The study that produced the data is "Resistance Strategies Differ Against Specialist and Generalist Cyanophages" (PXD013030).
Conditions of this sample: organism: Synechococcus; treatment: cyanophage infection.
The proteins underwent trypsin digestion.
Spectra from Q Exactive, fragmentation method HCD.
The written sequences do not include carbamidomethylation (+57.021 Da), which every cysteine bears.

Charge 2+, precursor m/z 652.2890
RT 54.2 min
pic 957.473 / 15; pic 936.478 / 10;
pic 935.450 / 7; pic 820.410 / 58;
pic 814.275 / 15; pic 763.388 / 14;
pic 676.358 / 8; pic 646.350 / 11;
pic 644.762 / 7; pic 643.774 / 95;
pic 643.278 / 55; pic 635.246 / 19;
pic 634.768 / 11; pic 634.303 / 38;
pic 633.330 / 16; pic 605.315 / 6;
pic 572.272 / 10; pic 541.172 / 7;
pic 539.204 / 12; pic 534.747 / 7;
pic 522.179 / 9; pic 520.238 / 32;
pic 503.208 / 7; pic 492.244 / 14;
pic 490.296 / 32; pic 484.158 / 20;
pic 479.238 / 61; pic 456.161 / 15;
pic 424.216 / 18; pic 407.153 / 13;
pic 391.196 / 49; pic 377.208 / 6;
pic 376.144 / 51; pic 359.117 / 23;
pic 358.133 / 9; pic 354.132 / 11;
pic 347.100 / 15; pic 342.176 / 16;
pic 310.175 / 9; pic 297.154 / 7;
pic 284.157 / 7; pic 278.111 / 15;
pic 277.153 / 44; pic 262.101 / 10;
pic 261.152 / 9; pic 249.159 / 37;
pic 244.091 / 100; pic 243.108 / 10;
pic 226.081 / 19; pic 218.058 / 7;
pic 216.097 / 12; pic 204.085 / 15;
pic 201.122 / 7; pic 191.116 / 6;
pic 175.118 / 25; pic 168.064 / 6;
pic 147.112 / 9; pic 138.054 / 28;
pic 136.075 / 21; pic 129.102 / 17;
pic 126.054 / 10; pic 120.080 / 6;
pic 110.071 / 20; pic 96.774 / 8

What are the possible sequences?
* CGEHGSADITTR | high, 99%

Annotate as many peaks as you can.
175.118 [y(1)], 377.208 [y(3)], 490.296 [y(4)], 676.358 [y(6)], 763.388 [y(7)], 820.410 [y(8)], 957.473 [y(9)], 479.238 [y(9)^2], 572.272 [y(11)^2], 218.058 [b(2)], 347.100 [b(3)], 484.158 [b(4)], 814.275 [b(8)], 456.161 [a(4)], 643.278 [prec-18^2], 643.774 [prec-17^2], 216.097 [int(GSA)], 110.071 [immonium H]

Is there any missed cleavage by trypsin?
Zero.

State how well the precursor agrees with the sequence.
The error is +0.9 ppm relative to the theoretical m/z of 652.2884.

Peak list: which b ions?
b2, b3, b4 and b8.

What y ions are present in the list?
y1, y3, y4, y6, y7, y8, y9 and y11.